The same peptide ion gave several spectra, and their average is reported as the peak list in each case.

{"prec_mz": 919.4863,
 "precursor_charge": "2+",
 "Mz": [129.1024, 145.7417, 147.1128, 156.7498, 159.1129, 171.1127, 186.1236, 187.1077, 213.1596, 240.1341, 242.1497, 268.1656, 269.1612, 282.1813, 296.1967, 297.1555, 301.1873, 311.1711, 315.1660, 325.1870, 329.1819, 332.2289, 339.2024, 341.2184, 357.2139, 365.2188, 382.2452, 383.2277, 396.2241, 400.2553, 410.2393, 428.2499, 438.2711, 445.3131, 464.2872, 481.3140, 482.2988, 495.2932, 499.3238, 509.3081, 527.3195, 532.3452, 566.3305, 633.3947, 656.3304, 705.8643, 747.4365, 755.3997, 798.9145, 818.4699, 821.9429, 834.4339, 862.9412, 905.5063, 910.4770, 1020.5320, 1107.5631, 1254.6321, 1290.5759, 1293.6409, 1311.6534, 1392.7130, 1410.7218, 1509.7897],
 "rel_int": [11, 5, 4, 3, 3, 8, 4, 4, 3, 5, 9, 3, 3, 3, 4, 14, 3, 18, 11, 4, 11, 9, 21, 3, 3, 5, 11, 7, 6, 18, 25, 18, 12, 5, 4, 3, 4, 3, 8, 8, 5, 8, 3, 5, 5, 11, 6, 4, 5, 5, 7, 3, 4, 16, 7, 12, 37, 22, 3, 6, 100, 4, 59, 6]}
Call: LGASVVGFSDSANTSLGKK 99%
Modified residues: none
Molecular formula: C79H132N22O28
Calculated monoisotopic mass: 1836.9581 Da
Bond coverage: 15 of 18
From protein: Aspartate carbamoyltransferase catalytic subunit (pyrB, P0A786)
Protein's organism: Escherichia coli
Ion assignments:
1311.6534: y13
1410.7218: y14
1107.5631: y11
410.2393: b5-H2O
1254.6321: y12
400.2553: a5
428.2499: b5
311.1711: b4-H2O
905.5063: y9
315.1660: GASV internal
329.1819: b4
129.1024: y1-H2O
705.8643: y14 2+
242.1497: b3
332.2289: y3
171.1127: b2
509.3081: b6-H2O
499.3238: a6
532.3452: y5
910.4770: prec-H2O 2+
1509.7897: y15
1293.6409: y13-H2O
747.4365: y7
656.3304: y13 2+
527.3195: b6
633.3947: y6
798.9145: y16 2+
445.3131: y4
186.1236: GK internal
187.1077: SV internal
755.3997: y15 2+
147.1128: y1
1392.7130: y14-H2O
862.9412: y18 2+
357.2139: ASVV internal
834.4339: y17 2+
301.1873: a4
159.1129: SV-CO internal
566.3305: b7-H2O

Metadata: Sample species: Escherichia coli. Peptides were fragmented with HCD.